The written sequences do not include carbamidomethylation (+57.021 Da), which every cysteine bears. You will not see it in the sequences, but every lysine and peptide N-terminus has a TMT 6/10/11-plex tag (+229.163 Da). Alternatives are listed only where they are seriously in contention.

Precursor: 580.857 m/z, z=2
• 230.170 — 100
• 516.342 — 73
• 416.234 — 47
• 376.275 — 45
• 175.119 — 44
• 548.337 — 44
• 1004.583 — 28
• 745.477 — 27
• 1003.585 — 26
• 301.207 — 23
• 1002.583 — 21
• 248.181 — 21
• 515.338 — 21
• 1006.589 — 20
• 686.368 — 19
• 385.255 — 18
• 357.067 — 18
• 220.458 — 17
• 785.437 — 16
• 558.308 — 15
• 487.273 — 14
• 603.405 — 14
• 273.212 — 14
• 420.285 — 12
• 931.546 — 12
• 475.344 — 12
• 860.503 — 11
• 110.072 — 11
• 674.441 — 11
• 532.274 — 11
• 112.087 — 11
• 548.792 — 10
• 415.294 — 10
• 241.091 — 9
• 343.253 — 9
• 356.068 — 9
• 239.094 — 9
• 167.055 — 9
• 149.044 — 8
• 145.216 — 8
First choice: ADAAQVK, confident, 99%
Modifications: only the fixed ones | Bonds covered: 6 of 6 | Protein's organism: Oceanidesulfovibrio marinus | Order not shown by the fragments: none
Ions assigned: whole tag = 230.170 | a1 = 273.212 | b1 = 301.207 | y1 = 376.275 | b2 = 416.234 | y2 = 475.344 | b3 = 487.273 | b4 = 558.308 | y3 = 603.405 | y4 = 674.441 | b5 = 686.368 | y5 = 745.477 | b6 = 785.437 | y6 = 860.503

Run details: Biological source: Oceanidesulfovibrio marinus. Sample conditions: run type: fraction series; strain: CS1; material: cells. The proteins underwent trypsin digestion. Recorded with HCD fragmentation (instrument: Q Exactive Plus).